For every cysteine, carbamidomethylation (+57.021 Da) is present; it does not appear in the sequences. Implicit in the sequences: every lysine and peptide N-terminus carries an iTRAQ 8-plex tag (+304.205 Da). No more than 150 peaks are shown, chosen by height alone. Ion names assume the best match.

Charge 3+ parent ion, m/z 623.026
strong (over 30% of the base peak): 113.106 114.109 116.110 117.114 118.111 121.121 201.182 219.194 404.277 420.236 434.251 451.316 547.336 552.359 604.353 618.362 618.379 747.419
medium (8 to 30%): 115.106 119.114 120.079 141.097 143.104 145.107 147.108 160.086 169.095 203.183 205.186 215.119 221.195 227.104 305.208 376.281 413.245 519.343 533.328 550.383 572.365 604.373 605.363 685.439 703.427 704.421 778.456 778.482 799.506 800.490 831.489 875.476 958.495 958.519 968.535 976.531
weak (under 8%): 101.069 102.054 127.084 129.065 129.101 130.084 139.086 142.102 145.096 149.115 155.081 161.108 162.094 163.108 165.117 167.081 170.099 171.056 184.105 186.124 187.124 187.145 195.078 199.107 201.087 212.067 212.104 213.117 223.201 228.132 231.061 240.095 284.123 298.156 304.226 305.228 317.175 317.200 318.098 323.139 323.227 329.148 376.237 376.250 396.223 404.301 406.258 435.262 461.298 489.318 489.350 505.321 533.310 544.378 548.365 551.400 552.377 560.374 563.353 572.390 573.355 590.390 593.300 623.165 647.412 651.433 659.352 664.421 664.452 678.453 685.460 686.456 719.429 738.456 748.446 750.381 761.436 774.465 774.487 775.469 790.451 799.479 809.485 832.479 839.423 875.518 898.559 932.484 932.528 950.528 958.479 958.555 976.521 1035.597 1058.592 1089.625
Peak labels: 451.316 (y1); 550.383 (y2); 664.421 (y3); 778.482 (y4); 434.251 (b1); 547.336 (b2); 618.379 (b3); 747.419 (b4); 875.476 (b5); 976.521 (b6); 1089.625 (b7); 647.412 (y3-NH3); 761.436 (y4-NH3); 958.519 (b6-H2O); 406.258 (a1); 519.343 (a2); 590.390 (a3); 102.054 (imm E); 113.106 (reporter); 114.109 (reporter); 115.106 (reporter); 116.110 (reporter); 117.114 (reporter); 118.111 (reporter); 119.114 (reporter); 121.121 (reporter)
Candidate: ELAEQTLNNVK
Confidence: 0.99
Close rivals: none
Modified residues: only the fixed ones
Formula: C67[13C]14H139N21[15N]2O26
Calculated monoisotopic mass: 1866.0672 Da
Matched intensity: 36%
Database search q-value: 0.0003
Source protein: ATP-dependent RNA helicase DDX1 (Ddx1, Q91VR5)
Protein positions: 297-307
Organism: Mus musculus
Observed mass: 1866.056 Da
Probable co-eluting peptide: DLAVAGPEMQVK, 3+, precursor 622.69. Ions: 703.427 (b4); 774.465 (b5); 809.485 (y4); 831.489 (b6)

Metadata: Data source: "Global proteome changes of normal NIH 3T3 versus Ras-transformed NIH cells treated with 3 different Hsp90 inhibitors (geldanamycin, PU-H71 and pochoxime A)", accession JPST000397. The sample derives from Mus musculus. The sample: material: cultured fibroblast cells; time: 24 h treatment; medium: DMEM with 10% fetal bovine serum; mixed in run: normal NIH-3T3 and Ras-transformed NIH-3T3 cells treated with vehicle (DMSO), geldanamycin, PU-H71 or pochoxime A. Proteins were cut into peptides with trypsin. Data acquired on TripleTOF 5600.